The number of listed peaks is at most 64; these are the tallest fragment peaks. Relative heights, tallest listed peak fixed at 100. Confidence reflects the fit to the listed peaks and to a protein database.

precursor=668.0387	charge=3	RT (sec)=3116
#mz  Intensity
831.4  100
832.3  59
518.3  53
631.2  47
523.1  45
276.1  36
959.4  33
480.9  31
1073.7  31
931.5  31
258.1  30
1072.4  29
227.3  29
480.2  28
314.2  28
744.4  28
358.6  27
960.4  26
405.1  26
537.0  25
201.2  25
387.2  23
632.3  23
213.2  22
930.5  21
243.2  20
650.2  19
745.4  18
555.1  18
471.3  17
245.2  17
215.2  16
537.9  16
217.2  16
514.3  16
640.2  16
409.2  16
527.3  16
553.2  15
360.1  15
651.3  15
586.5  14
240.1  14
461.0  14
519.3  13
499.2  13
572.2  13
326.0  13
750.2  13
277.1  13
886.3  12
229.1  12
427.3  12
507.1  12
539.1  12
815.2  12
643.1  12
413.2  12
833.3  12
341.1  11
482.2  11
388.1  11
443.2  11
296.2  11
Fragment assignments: 229.1 is a2; 240.1 is b2-NH3; 258.1 is y2-H2O; 276.1 is y2; 405.1 is y3; 471.3 is b8-H2O(2+) or a4; 480.2 is b8(2+); 482.2 is b4-NH3; 499.2 is b4; 518.3 is y4; 519.3 is y4 isotope; 537.0 is b9(2+); 586.5 is b10(2+); 631.2 is y5; 632.3 is y5 isotope; 744.4 is y6; 831.4 is y7; 832.3 is y7 isotope; 930.5 is y8; 959.4 is b8; 1072.4 is b9
Peptide: KKEITDEDLVSLILEEK, probability 0.99
Modified residues: none; Theoretical neutral mass: 2001.0882 Da; Error: +3.1 ppm; Explained intensity: 45%; Bond coverage: 9 of 16; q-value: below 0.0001; Protein match: 2-isopropylmalate synthase (leuA, P94565); Position in protein: 366-382; Organism: Bacillus subtilis; Neutral mass: 2001.094 Da; Order not shown by the fragments: K1-I4, T5-D8, E16-K17

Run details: The biological source of the sample is Bacillus subtilis subsp. subtilis NCIB 3610 = ATCC 6051 = DSM 10. The sample: strain: NCIB 3610; material: pellicle biofilm cells; time: 32 h. Digestion was done with trypsin. The method of fragmentation was HCD. Fragment m/z values are accurate only to about 0.5.